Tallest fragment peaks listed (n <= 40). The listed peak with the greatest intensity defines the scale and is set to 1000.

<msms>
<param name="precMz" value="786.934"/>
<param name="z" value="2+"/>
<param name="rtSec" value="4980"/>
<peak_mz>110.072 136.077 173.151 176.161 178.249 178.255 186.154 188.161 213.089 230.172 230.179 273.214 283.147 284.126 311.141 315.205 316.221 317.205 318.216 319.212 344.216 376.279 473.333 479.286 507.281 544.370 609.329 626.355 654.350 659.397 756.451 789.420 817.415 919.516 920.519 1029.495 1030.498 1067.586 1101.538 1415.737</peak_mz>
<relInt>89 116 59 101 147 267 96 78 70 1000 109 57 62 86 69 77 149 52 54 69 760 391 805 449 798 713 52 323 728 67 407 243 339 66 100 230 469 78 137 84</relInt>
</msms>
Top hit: (tmt)-NYFYPDAPK(tmt) (prob. 0.99)
Molecular formula: C70[13C]8H111N13[15N]2O19
Calculated mass: 1571.8390 Da
Explained intensity: 78%
Bonds covered: 8 of 8
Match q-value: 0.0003
Source protein: Aspartyl/glutamyl-tRNA(Asn/Gln) amidotransferase subunit B (gatB, B8FP47)
Species: Desulfitobacterium hafniense
Measured neutral mass: 1571.853 Da
Residues whose order the peaks leave open: none
Peak identities:
230.172 → whole tag
473.333 → y2
507.281 → b2
344.216 → b1
654.350 → b3
544.370 → y3
479.286 → a2
756.451 → y5
376.279 → y1
817.415 → b4
626.355 → a3
789.420 → a4
1029.495 → b6
316.221 → a1
136.077 → immonium Y
284.126 → internal PDA
213.089 → internal PD
311.141 → internal YF
659.397 → y4
919.516 → y6
283.147 → internal YF-CO

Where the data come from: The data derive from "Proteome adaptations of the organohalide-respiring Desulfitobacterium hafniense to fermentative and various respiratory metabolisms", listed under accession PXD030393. Sample species: Desulfitobacterium hafniense DCB-2. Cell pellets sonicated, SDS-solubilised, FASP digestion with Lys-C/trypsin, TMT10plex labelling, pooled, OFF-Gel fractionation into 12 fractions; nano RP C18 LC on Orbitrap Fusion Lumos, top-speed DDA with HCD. Sample conditions: strain: DCB-2; material: cells; extract: OFF-Gel peptide fraction; fraction: 05. Proteolytic enzyme: trypsin. The instrument in this experiment was Orbitrap Fusion Lumos; ions were fragmented by HCD.